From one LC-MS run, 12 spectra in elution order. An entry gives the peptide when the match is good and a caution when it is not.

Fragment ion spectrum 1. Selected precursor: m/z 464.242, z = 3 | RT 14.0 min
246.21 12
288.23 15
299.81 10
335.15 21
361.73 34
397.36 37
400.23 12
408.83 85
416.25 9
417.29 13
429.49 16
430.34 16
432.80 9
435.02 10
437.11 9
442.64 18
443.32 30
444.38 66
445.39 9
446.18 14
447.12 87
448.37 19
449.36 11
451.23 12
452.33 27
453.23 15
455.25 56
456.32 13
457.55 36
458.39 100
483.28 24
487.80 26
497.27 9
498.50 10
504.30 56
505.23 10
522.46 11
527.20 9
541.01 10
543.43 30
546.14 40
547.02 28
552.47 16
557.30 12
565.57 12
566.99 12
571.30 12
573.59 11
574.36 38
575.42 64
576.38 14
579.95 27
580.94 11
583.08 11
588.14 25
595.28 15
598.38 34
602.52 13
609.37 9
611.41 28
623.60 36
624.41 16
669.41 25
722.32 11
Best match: RQELAAM[+15.9949]ASELR
P(correct): 99%
Calculated monoisotopic mass: 1389.7034 Da; Order not shown by the fragments: R1-L4, L11-R12
Fragment ions: y2 = 288.23; b5(2+) = 299.81; y6(2+) = 361.73; y7(2+) = 397.36; b7(2+) = 408.83; y3 = 417.29; y8(2+) = 432.80; b8(2+) = 444.38; parent-H2O(3+) = 458.39; b9(2+) = 487.80; y4 = 504.30; y4+i = 505.23; b4 = 527.20; b10(2+) = 552.47; y5 = 575.42; y5+i = 576.38; b5 = 598.38; b6 = 669.41; y6 = 722.32

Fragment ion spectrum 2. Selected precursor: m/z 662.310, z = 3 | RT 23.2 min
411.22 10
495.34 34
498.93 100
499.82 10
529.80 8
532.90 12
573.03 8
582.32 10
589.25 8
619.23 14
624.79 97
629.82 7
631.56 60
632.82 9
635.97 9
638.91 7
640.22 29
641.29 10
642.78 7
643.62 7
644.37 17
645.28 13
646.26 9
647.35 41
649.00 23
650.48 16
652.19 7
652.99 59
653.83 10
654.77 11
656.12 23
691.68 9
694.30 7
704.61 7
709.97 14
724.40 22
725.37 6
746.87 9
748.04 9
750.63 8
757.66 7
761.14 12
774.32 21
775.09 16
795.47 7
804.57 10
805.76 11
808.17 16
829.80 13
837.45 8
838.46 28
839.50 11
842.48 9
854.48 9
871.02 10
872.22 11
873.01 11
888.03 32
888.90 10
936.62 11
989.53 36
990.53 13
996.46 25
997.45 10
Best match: LPVQEC[+57.0215]LSHLNC[+57.0215]AQC[+57.0215]R
P(correct): 90%
Calculated monoisotopic mass: 1983.9077 Da; Order not shown by the fragments: L7-S8, C12-R16
Fragment ions: y8(2+) = 529.80; b9(2+) = 532.90; b10(2+) = 589.25; y15(3+) = 624.79; y10(2+) = 629.82; y5 = 694.30; y11(2+) = 709.97; y12(2+) = 774.32; y6 = 808.17; y13(2+) = 838.46; y14(2+) = 888.03; y15(2+) = 936.62

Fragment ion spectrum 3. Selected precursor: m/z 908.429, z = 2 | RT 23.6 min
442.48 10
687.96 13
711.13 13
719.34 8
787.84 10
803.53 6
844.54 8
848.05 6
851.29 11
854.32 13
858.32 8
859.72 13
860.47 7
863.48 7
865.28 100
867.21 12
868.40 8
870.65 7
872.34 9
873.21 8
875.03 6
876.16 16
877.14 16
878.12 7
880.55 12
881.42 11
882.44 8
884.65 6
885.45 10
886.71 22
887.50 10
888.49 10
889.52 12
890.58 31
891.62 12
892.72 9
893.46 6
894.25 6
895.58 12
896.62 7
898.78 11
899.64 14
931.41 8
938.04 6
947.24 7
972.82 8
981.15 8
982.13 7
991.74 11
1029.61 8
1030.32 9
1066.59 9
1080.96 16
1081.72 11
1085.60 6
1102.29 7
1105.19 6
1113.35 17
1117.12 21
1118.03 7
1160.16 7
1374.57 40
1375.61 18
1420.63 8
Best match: LQAEPSC[+57.0215]VAEEEQGLR
P(correct): 90%
Calculated monoisotopic mass: 1814.8469 Da; Order not shown by the fragments: L1-Q2, A3-E4, P5-C7, A9-E10, E11-R16
Fragment ions: b4 = 442.48; y12(2+) = 687.96; y14(2+) = 787.84; b8 = 885.45; parent-H2O(2+) = 899.64; y8 = 931.41; y9 = 1030.32; b10 = 1085.60; y12 = 1374.57; y12+i = 1375.61

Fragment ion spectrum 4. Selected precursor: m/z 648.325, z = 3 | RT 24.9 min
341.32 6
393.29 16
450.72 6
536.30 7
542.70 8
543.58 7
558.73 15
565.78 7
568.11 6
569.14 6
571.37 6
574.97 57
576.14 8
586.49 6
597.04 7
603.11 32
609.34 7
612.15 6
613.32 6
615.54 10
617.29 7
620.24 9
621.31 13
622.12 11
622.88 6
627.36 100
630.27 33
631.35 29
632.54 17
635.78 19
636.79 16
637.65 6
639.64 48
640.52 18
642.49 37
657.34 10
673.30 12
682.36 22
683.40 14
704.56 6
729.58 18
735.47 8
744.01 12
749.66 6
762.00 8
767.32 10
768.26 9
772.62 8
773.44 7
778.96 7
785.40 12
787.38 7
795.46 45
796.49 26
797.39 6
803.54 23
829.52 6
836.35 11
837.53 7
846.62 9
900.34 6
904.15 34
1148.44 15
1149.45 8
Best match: REPWLLPSQYHDM[+15.9949]VR
P(correct): 99%
Calculated monoisotopic mass: 1941.9520 Da; Order not shown by the fragments: R1-E2, P3-L5, P7-Q9, M13-R15
Fragment ions: y4 = 536.30; y9(2+) = 574.97; b10(2+) = 635.78; parent-H2O(3+) = 642.49; y5 = 673.30; b5 = 682.36; b11(2+) = 704.56; b12(2+) = 762.00; b6 = 795.46; b6+i = 796.49; y13(2+) = 829.52; y6 = 836.35; y6+i = 837.53; y9 = 1148.44; y9+i = 1149.45

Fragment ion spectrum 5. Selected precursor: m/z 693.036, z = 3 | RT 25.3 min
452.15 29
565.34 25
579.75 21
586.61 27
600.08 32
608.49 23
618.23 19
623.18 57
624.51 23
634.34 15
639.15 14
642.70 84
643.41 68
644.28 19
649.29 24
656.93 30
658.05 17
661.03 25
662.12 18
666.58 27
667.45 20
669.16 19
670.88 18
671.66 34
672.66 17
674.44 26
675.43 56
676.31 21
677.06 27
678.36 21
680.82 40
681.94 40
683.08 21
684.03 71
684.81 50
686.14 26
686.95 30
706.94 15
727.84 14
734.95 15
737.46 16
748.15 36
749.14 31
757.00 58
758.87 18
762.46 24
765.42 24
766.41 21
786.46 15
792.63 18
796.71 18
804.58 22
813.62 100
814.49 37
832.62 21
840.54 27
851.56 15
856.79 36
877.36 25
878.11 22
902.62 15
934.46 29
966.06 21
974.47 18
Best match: [-17.0265]-QVLQLQVSHKESEEALQK
P(correct): 99%
Calculated monoisotopic mass: 2076.0851 Da; Order not shown by the fragments: Q1-V2, Q6-V7, H9-S12, E13-Q17
Fragment ions: b4 = 452.15; b5 = 565.34; y10(2+) = 600.08; y16(3+) = 623.18; y11(2+) = 643.41; b12(2+) = 680.82; y13(2+) = 757.00; y7 or y14-H2O(2+) = 804.58; y14(2+) = 813.62; y15(2+) = 877.36; b17(2+) = 966.06

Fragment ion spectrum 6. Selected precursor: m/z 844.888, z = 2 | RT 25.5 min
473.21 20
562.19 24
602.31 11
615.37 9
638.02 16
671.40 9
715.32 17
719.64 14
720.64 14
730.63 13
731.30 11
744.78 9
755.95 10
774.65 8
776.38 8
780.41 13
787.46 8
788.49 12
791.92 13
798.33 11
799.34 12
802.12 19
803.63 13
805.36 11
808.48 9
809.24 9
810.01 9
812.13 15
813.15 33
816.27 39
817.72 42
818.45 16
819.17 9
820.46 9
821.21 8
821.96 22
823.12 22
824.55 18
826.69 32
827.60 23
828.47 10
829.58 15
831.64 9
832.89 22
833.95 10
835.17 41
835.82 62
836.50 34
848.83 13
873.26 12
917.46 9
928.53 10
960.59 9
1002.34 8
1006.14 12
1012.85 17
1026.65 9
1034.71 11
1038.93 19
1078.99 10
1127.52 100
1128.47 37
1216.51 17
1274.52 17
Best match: LDADM[+15.9949]PDVTLEGPDGK
P(correct): 99%
Calculated monoisotopic mass: 1687.7611 Da; Order not shown by the fragments: D2-D4, P6-V8, G12-K16
Fragment ions: y5 = 473.21; b5 = 562.19; y6 = 602.31; y7 = 715.32; y15(2+) = 788.49; y8-H2O = 798.33; y8-NH3 = 799.34; y8 = 816.27; parent-H2O(2+) = 835.82; b8 = 873.26; y11 = 1127.52; y11+i = 1128.47; b11 = 1216.51; y12 = 1274.52

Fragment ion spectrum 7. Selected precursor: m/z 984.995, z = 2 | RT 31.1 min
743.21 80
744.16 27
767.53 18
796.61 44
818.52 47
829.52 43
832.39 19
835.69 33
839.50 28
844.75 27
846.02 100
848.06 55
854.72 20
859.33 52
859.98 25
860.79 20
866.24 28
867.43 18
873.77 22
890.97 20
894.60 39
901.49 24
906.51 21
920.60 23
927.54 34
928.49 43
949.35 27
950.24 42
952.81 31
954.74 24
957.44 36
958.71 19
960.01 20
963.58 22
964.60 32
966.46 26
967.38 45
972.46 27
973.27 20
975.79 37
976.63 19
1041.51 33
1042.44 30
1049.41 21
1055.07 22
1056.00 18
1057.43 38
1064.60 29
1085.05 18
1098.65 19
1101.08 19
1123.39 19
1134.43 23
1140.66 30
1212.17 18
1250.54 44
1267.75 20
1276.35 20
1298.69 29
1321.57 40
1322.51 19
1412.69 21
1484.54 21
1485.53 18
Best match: DKQLYAWNDGNQIIYK
P(correct): 90%
Calculated monoisotopic mass: 1967.9741 Da; Order not shown by the fragments: K2-L4, G10-K16
Fragment ions: y15(2+) = 927.54; y8 = 950.24; parent-H2O(2+) = 975.79; y9 = 1064.60; b9 = 1134.43; y10 = 1250.54; y11 = 1321.57; y11+i = 1322.51; y12 = 1484.54; y12+i = 1485.53

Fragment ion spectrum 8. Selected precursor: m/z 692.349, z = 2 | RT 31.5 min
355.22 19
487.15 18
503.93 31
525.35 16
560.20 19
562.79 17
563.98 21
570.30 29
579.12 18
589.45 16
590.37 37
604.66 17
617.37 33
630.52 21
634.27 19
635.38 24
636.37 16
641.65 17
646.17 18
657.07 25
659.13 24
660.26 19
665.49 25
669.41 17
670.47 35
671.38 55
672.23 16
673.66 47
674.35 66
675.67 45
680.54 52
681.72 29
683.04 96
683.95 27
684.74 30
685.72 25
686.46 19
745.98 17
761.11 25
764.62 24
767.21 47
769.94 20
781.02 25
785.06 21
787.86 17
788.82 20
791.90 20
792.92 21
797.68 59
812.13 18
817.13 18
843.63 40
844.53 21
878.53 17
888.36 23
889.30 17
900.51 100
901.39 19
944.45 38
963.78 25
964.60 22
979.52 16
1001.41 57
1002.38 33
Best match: ILGVGPDDPDMVR
P(correct): 95%
Calculated monoisotopic mass: 1382.6864 Da; Order not shown by the fragments: I1-V4, P6-D8, P9-D10, M11-R13
Fragment ions: a4 = 355.22; y5 = 617.37; b7-H2O = 634.27; parent-H2O(2+) = 683.04; b8 = 767.21; y8 = 944.45; b10 = 979.52; y9 = 1001.41; y9+i = 1002.38

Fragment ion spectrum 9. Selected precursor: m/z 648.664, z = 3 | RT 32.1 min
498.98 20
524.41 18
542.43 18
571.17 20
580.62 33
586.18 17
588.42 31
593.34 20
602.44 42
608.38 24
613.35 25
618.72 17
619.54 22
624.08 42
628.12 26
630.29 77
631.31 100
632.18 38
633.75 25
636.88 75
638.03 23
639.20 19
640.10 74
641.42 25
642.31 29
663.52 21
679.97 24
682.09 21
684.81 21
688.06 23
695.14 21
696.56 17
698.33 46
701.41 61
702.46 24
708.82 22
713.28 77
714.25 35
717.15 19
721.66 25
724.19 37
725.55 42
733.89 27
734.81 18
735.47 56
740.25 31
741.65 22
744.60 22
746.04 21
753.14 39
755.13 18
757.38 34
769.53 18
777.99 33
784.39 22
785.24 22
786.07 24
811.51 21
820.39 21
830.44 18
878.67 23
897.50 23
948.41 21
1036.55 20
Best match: SLAGQLQAQVQDNESLSR
P(correct): 90%
Calculated monoisotopic mass: 1942.9708 Da; Order not shown by the fragments: S1-Q5, D12-R18
Fragment ions: b10(2+) = 498.98; y9(2+) = 524.41; y10(2+) = 588.42; y11(2+) = 624.08; y12(2+) = 688.06; b7 = 698.33; y13(2+) = 744.60; b8 = 769.53; y7 = 820.39; b9 = 897.50; y8 = 948.41

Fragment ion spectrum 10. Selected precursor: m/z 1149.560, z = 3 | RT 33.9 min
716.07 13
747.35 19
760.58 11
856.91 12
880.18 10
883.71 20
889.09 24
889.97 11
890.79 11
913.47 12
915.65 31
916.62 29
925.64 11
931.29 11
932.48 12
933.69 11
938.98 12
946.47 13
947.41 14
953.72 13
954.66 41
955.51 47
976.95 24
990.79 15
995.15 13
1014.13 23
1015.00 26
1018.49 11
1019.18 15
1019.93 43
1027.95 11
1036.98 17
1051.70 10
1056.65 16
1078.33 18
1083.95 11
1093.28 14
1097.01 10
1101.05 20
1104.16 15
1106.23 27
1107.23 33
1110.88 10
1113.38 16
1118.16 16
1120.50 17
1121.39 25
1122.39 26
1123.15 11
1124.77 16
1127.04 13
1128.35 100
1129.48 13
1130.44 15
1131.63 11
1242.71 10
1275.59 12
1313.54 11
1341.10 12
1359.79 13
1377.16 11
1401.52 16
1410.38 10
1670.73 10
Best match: TLSFGSDLNYATREDAPIGPHLQSM[+15.9949]PSEQIR
P(correct): 60%
Fragment ions: y16(2+) = 889.09; b21(2+) = 1122.39; b23(2+) = 1242.71; y23(2+) = 1313.54; b25(2+) = 1359.79; b15 = 1670.73

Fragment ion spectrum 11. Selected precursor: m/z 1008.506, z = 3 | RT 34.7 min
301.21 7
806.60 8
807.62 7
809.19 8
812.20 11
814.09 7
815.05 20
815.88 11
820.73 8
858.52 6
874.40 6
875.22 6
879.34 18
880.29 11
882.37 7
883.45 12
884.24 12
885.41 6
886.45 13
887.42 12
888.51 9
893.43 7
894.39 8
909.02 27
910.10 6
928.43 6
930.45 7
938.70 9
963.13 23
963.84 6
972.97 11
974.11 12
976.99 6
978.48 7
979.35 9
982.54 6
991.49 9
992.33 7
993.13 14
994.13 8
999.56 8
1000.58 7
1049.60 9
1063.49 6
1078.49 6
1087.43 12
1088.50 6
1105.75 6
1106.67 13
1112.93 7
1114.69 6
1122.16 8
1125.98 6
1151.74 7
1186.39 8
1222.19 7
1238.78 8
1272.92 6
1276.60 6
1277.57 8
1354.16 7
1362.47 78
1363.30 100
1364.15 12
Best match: HYPANAC[+57.0215]LLPIC[+57.0215]SLHGAAVTTVEGVGSTK
P(correct): 90%
Calculated monoisotopic mass: 3022.5005 Da; Order not shown by the fragments: P3-C7, L8-H15, G16-A17, T20-E23, G24-K29
Fragment ions: b2 = 301.21; b15(2+) = 874.40; b17(2+) = 938.70; y28(3+) = 963.13; b18(2+) = 974.11; y10 = 978.48; y22(2+) = 1105.75; b23(2+) = 1238.78; y14 = 1276.60; y27(2+) = 1362.47

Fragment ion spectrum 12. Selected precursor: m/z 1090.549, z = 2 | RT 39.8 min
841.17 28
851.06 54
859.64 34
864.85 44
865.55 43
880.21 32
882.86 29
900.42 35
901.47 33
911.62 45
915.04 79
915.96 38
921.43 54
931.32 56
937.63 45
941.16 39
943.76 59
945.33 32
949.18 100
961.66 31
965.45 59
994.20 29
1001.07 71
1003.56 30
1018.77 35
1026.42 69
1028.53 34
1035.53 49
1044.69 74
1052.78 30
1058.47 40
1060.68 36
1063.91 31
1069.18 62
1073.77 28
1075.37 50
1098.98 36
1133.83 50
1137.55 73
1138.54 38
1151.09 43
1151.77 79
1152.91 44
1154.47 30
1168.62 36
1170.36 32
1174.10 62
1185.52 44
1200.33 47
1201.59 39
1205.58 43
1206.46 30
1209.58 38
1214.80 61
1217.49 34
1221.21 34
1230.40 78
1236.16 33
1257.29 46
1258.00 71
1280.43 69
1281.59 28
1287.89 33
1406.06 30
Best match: LYEGPQLVADSGVIIDTSM[+15.9949]R
P(correct): 90%
Calculated monoisotopic mass: 2179.0831 Da; Order not shown by the fragments: L1-V8, D10-G12, V13-R20
Fragment ions: b8 = 900.42; y11 = 1209.58; b12 = 1230.40; y12 = 1280.43; y12+i = 1281.59

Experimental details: Taxon: Equus caballus. enzyme=trypsin. Acquired on Orbitrap Fusion. Fragment m/z values are accurate only to about 0.5.